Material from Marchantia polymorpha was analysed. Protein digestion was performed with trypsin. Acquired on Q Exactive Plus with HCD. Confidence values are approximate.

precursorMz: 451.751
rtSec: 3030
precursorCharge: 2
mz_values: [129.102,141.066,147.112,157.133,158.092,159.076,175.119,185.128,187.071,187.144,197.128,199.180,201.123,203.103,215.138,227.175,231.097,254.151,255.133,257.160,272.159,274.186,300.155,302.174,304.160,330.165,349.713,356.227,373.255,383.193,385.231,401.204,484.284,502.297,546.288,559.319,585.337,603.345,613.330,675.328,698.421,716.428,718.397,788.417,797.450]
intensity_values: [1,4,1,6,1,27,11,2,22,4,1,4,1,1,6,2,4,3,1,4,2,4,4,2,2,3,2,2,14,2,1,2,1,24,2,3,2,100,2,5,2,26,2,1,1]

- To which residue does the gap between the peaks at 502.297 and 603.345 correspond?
  Gap of 101.048 observed, consistent with residue mass 101.048 for threonine (T).

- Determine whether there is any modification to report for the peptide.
  No, none.

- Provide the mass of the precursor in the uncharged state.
  901.487 Da [(m/z − 1.00728) × 2].

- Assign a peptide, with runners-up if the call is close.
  {"DAITEVVR": "99%"}

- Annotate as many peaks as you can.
  y(5) (603.345); a(2) (159.076); y(6) (716.428); y(4) (502.297); b(2) (187.071); y(3) (373.255); y(1) (175.119); int. IT (215.138); int. AI-CO (157.133); int. TE (231.097); y(2)-NH3 (257.160); b(3) (300.155); y(2) (274.186); int. IT-CO (187.144); int. TEV (330.165); y(5)-H2O (585.337); a(3) (272.159); b(4) (401.204); y(6)-H2O 2+ (349.713); y(3)-NH3 (356.227); y(5) 2+ (302.174); b(4)-H2O (383.193); y(6)-H2O (698.421); int. AI (185.128); y(4)-H2O (484.284); y(7)-H2O 2+ (385.231); y(1)-NH3 (158.092); int. IT-H2O (197.128); int. TE-CO (203.103)

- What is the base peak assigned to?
  The ion at m/z 603.345 is y(5), corresponding to the last 5 residues (TEVVR), charge 1+.

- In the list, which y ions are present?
  y1, y2, y3, y4, y5 and y6.